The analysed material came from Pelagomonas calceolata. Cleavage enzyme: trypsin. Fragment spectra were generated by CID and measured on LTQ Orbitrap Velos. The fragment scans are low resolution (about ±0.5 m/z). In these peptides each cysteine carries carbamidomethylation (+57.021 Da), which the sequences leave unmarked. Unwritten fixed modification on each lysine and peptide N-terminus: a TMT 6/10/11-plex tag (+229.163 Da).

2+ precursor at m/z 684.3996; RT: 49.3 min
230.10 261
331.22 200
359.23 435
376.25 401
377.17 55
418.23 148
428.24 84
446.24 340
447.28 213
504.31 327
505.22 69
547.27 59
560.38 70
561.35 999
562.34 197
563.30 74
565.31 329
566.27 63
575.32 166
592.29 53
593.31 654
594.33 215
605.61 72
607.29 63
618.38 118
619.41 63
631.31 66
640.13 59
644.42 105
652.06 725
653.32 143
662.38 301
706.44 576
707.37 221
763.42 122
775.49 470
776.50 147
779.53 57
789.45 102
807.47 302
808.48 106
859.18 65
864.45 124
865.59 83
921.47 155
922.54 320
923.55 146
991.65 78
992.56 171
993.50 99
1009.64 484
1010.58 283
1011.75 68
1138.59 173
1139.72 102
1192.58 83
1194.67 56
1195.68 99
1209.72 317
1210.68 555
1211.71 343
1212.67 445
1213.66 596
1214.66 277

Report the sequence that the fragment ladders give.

Taking the precursor at m/z 684.3996 with its charge of 2+, we get a neutral mass of 1366.785 Da.

y ladder as read from the C-terminus, with water plus a proton (19.018) as the base:
y1 376.25: +357.23 = K(+229.16)
y2 447.28: +71.03 = A
y3 504.31: +57.03 = G
y4 561.35: +57.04 = G
y5 662.38: +101.03 = T
y6 775.49: +113.11 = L/I
y7 922.54: +147.05 = F
y8 1009.64: +87.10 = S
The whole peptide (MH+) lies 358.15 above the last y ion, matching E with the terminal +229.16

From a start of one proton (1.007), the b ions read from the N-terminal end:
b1 359.23: +358.22 = E with the terminal +229.16
b2 446.24: +87.01 = S
b3 593.31: +147.07 = F
b4 706.44: +113.13 = L/I
b5 807.47: +101.03 = T
b6 864.45: +56.98 = G
b7 921.47: +57.02 = G
b8 992.56: +71.09 = A
Delta mass, final b ion to full peptide (MH+ minus water): 357.22 = K(+229.16)

Sequence matched: ESFLTGGAK (theoretical mass 1366.786 Da). Telling L from I takes more than these masses.

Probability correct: 99%
Ions assigned: {"a1": 331.22, "b1": 359.23, "y1": 376.25, "y1 13C": 377.17, "a2": 418.23, "b2-H2O": 428.24, "b2": 446.24, "y2": 447.28, "y3": 504.31, "y4": 561.35, "y4 13C": 562.34, "a3": 565.31, "b3-H2O": 575.32, "b3": 593.31, "b3 13C": 594.33, "y5-H2O": 644.42, "y5": 662.38, "b4": 706.44, "b4 13C": 707.37, "y6": 775.49, "y6 13C": 776.50, "a5": 779.53, "b5-H2O": 789.45, "b5": 807.47, "b5 13C": 808.48, "b6": 864.45, "b6 13C": 865.59, "b7": 921.47, "y7": 922.54, "y7 13C": 923.55, "y8-H2O": 991.65, "b8": 992.56, "b8 13C": 993.50, "y8": 1009.64, "y8 13C": 1010.58}